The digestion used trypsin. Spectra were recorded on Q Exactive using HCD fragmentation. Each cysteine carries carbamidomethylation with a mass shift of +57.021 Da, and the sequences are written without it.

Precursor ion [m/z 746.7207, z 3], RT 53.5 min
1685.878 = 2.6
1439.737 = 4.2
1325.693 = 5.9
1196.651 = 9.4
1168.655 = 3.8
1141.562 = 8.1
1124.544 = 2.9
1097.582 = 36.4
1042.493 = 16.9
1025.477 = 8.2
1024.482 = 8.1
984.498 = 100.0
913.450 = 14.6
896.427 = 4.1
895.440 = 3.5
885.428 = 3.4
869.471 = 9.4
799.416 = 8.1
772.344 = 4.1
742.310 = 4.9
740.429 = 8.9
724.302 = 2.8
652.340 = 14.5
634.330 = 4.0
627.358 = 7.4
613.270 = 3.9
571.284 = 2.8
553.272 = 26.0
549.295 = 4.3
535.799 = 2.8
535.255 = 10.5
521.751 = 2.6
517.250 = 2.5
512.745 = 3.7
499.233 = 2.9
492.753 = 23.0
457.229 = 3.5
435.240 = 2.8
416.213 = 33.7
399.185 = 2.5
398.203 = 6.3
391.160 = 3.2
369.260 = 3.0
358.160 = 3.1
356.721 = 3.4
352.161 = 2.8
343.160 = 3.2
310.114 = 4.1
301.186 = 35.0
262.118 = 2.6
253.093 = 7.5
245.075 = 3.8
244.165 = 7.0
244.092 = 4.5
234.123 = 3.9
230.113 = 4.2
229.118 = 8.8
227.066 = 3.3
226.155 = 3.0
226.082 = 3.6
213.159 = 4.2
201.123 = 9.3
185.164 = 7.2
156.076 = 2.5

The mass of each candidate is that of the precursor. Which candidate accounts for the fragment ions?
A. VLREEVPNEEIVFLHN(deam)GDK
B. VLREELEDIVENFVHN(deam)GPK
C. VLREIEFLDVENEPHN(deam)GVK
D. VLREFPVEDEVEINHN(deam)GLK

Answer: B, VLREELEDIVENFVHN(deam)GPK.

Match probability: 0.99
Peak labels: 185.164 a2, 201.123 int DI-CO, 213.159 b2, 226.082 int EN-H2O, 226.155 y2-H2O, 227.066 int ED-H2O, 229.118 int DI, 234.123 int NF-CO, 244.092 int EN, 244.165 y2, 245.075 int ED, 253.093 int HN(deam), 262.118 int NF, 301.186 y3, 310.114 int HN(deam)G, 343.160 int VEN, 352.161 int VHN(deam), 358.160 int LED, 369.260 b3, 391.160 int ENF, 398.203 y4-H2O, 399.185 y4-NH3, 416.213 y4, 435.240 b7^2, 457.229 y8^2, 492.753 b8^2, 512.745 y9-H2O^2, 521.751 y9^2, 549.295 b9^2, 553.272 y5, 571.284 y10^2, 652.340 y6, 740.429 b6, 869.471 b7, 896.427 y8-NH3, 913.450 y8, 984.498 b8, 1024.482 y9-H2O, 1025.477 y9-H2O 13C, 1042.493 y9, 1097.582 b9, 1124.544 y10-NH3, 1141.562 y10, 1168.655 a10, 1196.651 b10, 1325.693 b11, 1439.737 b12, 1685.878 b14